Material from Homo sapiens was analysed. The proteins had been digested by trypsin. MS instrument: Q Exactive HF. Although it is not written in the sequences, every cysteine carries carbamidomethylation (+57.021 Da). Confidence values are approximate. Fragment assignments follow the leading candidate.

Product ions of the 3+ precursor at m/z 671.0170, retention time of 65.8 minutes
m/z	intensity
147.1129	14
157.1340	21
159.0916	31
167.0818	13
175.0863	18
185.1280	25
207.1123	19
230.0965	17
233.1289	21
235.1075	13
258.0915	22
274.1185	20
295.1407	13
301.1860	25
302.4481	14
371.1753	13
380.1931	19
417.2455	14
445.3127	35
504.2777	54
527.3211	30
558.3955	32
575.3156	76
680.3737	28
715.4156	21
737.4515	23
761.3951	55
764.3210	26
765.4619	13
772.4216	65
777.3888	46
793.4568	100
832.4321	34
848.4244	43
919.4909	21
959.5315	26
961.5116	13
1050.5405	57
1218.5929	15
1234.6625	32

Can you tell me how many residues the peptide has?
19 residues in total.

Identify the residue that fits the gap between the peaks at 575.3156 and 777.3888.
Gap of 202.0732 observed, consistent with residue mass 202.0742 for tryptophan (W) with oxidation.

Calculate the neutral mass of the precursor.
With 1.00728 as the proton mass, (m/z − 1.00728) × 3 = 2010.029 Da.

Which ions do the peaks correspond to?
- y1 +K, 147.1129
- y4 +AQA, 417.2455
- y5 +S, 504.2777
- y6 +A, 575.3156
- y7 +W[Oxidation], 777.3888
- y8 +A, 848.4244
- y9 +L, 961.5116
- y11 +PC, 1218.5929
- b2 +LA, 185.1280
- b7, 680.3737
- b8 +L, 793.4568
- b10 +PC, 1050.5405
- b12 +LA, 1234.6625
- y7-H2O²⁺, 380.1931
- a2, 157.1340
- a8, 765.4619
- internal PC-CO, 230.0965
- internal PC, 258.0915
- internal AW[Oxidation], 274.1185
- internal LPC, 371.1753
- Imm-W, 159.0916

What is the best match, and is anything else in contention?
{"LAVTTHGLPCLAW[Oxidation]ASAQAK": 0.90}

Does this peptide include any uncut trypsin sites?
The peptide contains none.